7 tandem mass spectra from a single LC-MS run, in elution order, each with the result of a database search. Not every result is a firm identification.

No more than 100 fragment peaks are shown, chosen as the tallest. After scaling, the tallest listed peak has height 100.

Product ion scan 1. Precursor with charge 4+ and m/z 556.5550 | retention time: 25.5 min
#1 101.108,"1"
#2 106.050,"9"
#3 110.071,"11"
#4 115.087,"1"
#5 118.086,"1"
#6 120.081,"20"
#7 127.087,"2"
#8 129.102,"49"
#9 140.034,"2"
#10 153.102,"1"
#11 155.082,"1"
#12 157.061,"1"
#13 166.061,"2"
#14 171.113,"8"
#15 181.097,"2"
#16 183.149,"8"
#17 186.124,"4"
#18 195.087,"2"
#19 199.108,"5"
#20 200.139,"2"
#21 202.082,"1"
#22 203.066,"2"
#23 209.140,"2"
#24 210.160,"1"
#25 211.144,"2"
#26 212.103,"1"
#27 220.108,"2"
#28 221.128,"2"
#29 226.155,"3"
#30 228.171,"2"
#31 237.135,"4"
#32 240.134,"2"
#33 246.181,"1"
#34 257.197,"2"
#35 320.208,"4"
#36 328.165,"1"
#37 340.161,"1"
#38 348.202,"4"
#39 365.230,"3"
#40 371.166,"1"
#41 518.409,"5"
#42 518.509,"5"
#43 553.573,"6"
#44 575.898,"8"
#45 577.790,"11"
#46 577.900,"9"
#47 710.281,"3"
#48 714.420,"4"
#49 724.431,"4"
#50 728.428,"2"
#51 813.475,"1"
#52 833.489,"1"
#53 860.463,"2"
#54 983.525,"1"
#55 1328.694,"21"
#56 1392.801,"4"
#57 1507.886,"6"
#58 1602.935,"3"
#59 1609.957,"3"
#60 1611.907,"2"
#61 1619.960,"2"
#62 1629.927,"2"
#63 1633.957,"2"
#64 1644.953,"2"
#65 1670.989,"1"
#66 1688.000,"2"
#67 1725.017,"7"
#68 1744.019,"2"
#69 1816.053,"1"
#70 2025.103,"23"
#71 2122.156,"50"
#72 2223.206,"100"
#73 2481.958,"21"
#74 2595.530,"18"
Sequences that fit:
1) TPSGKRYKFVAAGHGKYEKV, probability 0.90
Peak assignments: 118.086 [y1] | 246.181 [y2] | 860.463 [y7] | 2025.103 [y18] | 2122.156 [y19] | 199.108 [b2] | 228.171 [y2-H2O] | 181.097 [b2-H2O] | 171.113 [a2] | 2223.206 [prec] | 101.108 [immonium K] | 110.071 [immonium H] | 120.081 [immonium F]

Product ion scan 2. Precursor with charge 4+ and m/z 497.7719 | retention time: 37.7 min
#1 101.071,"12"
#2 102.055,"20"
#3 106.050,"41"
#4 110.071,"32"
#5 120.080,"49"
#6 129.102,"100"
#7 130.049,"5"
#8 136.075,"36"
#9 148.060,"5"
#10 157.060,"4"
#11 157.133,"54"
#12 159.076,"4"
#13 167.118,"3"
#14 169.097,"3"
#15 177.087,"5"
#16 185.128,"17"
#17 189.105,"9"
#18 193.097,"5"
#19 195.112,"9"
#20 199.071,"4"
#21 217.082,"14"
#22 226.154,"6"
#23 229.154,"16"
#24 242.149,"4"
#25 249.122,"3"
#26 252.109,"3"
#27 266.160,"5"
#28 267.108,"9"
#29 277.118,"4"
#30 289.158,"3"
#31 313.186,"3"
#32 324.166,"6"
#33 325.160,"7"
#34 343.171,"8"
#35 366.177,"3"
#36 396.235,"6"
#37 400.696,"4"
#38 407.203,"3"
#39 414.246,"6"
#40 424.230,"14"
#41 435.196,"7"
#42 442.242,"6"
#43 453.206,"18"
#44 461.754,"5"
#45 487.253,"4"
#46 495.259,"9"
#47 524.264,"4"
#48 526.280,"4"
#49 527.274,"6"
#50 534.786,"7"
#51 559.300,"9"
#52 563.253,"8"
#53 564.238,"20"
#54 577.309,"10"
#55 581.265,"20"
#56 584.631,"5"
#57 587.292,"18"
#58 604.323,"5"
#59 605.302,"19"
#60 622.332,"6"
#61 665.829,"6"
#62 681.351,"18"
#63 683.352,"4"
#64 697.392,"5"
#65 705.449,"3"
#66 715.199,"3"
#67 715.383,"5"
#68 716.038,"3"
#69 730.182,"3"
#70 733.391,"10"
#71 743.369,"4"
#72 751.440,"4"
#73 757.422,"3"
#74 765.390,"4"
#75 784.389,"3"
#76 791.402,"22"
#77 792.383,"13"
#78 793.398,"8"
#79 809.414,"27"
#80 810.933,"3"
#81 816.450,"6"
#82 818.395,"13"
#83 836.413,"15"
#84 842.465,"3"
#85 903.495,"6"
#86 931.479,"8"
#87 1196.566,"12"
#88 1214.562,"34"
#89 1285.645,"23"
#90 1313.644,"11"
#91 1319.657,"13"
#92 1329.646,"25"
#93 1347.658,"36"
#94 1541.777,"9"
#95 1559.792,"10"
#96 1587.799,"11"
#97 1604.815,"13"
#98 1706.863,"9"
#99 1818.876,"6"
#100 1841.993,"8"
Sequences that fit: no confident match

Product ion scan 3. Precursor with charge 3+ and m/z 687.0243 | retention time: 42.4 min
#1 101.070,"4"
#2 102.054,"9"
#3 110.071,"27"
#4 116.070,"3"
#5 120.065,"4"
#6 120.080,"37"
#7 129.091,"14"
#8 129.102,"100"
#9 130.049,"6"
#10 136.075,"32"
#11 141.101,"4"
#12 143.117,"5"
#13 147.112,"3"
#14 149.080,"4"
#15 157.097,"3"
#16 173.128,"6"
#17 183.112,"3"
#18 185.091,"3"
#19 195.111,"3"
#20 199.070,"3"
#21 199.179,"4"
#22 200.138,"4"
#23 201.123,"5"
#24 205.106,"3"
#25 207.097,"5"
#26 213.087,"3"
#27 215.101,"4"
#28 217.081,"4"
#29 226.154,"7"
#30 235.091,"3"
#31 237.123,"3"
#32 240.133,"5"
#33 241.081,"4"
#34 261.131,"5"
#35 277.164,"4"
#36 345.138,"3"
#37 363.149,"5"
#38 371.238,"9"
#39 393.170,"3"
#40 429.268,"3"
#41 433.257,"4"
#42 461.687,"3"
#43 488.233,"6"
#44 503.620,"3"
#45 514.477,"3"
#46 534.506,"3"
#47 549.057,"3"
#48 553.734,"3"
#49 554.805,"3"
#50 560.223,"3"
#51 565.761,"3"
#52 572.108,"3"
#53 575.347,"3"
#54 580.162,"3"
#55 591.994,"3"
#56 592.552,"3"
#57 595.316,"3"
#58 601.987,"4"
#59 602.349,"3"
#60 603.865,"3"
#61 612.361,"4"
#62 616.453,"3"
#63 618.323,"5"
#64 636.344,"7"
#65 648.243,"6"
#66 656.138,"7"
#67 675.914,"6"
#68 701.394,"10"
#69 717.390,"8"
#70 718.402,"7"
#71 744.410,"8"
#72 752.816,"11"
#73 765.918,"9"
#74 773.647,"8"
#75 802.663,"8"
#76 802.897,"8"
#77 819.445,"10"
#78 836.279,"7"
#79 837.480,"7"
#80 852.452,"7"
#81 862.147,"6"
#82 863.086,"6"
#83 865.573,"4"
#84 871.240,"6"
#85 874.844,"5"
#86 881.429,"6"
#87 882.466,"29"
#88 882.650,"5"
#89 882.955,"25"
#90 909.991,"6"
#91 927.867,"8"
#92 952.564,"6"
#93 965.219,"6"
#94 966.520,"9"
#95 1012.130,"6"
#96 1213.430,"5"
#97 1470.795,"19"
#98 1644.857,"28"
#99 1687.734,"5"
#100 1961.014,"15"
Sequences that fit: no reliable match

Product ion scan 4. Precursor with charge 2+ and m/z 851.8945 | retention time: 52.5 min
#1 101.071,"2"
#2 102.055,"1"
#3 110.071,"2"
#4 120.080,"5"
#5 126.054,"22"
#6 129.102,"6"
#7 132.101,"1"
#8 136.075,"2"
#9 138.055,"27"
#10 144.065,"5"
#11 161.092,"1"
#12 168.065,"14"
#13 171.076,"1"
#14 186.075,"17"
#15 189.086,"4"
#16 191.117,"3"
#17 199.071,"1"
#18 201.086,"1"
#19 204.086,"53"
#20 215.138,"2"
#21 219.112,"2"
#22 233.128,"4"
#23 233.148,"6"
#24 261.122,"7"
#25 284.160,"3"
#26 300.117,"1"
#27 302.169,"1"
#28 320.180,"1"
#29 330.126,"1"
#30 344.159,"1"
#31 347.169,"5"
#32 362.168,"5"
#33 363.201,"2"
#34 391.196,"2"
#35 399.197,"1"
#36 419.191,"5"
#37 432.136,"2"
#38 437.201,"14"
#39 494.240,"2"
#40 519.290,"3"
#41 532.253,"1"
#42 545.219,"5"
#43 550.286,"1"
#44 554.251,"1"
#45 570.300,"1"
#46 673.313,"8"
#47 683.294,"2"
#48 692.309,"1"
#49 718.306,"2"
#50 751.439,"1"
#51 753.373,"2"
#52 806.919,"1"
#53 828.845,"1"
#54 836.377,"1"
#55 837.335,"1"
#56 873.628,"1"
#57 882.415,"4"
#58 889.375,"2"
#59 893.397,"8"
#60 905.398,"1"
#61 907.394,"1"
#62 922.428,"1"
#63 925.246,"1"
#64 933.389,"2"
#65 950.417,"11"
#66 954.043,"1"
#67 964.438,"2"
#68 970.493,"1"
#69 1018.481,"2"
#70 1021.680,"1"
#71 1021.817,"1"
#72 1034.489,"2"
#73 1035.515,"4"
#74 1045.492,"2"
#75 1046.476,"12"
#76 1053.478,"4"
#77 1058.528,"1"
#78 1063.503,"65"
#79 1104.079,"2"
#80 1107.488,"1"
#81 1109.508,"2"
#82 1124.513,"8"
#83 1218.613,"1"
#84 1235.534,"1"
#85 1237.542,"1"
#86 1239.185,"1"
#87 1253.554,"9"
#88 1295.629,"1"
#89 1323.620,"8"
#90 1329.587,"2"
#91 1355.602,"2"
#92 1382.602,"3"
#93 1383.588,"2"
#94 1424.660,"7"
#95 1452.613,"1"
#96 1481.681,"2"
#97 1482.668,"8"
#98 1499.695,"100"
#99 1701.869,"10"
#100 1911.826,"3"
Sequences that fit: no confident match

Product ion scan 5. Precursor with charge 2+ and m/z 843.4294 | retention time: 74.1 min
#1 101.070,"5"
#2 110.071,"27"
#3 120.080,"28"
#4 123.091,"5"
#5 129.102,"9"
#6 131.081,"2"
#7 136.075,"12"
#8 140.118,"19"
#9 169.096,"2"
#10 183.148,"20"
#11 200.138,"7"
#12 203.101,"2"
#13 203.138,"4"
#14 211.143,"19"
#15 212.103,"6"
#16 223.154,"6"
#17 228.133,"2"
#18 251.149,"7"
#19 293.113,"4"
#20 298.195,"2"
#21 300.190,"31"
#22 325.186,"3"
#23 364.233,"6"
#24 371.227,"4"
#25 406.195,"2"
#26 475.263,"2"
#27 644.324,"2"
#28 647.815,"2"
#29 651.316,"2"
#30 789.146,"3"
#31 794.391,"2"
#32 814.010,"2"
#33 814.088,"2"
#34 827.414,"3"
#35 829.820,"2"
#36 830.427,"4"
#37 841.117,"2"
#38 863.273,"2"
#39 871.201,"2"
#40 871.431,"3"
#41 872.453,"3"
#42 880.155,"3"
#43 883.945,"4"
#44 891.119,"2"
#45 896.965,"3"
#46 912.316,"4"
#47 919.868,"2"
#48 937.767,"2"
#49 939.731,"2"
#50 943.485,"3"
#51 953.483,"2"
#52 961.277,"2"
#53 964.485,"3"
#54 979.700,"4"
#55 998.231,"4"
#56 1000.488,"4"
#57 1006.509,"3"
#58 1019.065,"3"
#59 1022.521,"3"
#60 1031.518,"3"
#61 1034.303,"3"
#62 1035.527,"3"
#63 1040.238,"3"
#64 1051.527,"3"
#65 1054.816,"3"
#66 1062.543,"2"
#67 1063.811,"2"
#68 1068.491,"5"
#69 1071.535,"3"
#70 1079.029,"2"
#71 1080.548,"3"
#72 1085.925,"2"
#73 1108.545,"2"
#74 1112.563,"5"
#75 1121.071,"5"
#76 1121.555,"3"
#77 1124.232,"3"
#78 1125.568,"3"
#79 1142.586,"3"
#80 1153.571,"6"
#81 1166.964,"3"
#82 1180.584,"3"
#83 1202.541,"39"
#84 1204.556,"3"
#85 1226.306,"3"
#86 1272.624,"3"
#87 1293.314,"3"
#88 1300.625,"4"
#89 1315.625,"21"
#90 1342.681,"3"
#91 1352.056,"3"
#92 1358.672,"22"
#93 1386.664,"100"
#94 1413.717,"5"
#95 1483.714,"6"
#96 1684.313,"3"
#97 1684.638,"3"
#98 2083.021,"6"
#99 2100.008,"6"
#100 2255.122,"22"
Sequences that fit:
1) FSFSFRVESDIAPIA, probability 0.90
Peak assignments: 203.138 [y2] | 300.190 [y3] | 371.227 [y4] | 1000.488 [b8] | 1202.541 [b10] | 1315.625 [b11] | 1386.664 [b12] | 1483.714 [b13] | 644.324 [y12-NH3^2+] | 1358.672 [a12] | 120.080 [immonium F]

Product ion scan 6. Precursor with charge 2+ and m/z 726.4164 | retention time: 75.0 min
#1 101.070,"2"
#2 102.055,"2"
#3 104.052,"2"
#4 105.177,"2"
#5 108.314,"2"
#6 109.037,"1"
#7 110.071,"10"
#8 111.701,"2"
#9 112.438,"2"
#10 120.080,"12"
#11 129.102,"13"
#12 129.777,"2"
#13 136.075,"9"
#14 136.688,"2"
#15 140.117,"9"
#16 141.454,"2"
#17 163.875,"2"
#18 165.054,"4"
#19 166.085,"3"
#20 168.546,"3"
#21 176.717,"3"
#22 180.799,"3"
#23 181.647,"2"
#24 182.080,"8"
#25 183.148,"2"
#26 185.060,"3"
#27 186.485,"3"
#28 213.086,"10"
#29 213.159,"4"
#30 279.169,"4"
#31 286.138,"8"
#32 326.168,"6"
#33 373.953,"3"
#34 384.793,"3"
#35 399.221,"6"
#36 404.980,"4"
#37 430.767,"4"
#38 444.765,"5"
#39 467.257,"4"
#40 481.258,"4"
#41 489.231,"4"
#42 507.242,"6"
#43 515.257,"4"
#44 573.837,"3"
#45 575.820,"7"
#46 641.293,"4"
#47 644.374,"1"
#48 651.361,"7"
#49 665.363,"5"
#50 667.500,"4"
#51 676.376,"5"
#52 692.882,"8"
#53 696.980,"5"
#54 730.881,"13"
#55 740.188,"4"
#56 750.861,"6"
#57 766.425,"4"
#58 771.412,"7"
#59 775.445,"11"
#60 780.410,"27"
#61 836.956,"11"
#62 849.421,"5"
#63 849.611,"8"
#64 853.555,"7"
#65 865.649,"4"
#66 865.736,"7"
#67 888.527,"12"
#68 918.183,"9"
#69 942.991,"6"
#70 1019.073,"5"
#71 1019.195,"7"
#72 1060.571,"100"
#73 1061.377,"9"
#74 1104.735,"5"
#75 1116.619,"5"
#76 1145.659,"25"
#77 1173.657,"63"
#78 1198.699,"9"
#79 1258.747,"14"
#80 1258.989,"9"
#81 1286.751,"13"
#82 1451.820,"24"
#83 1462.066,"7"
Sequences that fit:
1) DRKYLVIGDLLF, probability 0.95
Peak assignments: 166.085 [y1] | 279.169 [y2] | 676.376 [b5] | 775.445 [b6] | 888.527 [b7] | 444.765 [b7^2+] | 1060.571 [b9] | 1173.657 [b10] | 1286.751 [b11] | 1145.659 [a10] | 1258.747 [a11] | 1451.820 [prec] | 286.138 [int(IGD)] | 399.221 [int(IGDL)] | 120.080 [immonium F] | 136.075 [immonium Y]

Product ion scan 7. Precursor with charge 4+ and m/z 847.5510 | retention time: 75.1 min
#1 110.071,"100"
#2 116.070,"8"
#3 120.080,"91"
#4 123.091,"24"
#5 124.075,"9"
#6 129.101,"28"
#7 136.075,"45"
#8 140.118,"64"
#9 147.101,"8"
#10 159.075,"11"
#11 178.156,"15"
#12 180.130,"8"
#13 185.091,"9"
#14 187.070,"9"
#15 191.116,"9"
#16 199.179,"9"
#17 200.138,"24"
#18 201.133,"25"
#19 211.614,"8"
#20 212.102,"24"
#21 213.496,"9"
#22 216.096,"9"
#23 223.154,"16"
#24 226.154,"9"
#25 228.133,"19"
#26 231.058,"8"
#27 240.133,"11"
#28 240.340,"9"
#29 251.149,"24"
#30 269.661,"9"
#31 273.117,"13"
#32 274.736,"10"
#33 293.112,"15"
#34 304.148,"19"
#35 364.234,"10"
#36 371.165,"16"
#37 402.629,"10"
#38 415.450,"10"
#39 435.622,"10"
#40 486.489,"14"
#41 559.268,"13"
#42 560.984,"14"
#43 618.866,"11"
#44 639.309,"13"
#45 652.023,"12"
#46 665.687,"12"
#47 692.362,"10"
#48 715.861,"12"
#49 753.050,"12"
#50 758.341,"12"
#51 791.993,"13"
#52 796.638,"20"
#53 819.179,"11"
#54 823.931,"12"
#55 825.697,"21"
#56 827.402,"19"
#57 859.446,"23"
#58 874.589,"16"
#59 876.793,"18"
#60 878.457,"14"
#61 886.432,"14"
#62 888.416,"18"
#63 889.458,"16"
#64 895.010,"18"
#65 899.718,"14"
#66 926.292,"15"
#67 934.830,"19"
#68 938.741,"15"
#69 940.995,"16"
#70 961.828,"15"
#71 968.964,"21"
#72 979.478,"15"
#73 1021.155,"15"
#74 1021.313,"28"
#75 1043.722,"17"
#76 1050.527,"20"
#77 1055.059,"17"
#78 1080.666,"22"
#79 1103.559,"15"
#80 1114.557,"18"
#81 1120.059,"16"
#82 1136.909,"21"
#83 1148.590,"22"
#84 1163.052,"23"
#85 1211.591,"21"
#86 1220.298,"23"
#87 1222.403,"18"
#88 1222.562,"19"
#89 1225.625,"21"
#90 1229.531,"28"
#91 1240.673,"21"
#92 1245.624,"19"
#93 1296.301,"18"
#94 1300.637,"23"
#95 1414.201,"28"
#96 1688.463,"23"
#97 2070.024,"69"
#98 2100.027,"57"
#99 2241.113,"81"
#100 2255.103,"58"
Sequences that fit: no peptide assigned

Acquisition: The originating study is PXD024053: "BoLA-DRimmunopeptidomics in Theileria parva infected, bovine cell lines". organism=Bos taurus. Cell lysis, BoLA-I depletion then BoLA-DR immunoaffinity capture (ILA-21), acid elution, RP-HPLC fractionation with odd/even pooling; nanoLC-MS/MS on PepMap C18, HCD top20 on Orbitrap Fusion Lumos or Q Exactive HF-X. Undigested sample; no protease applied.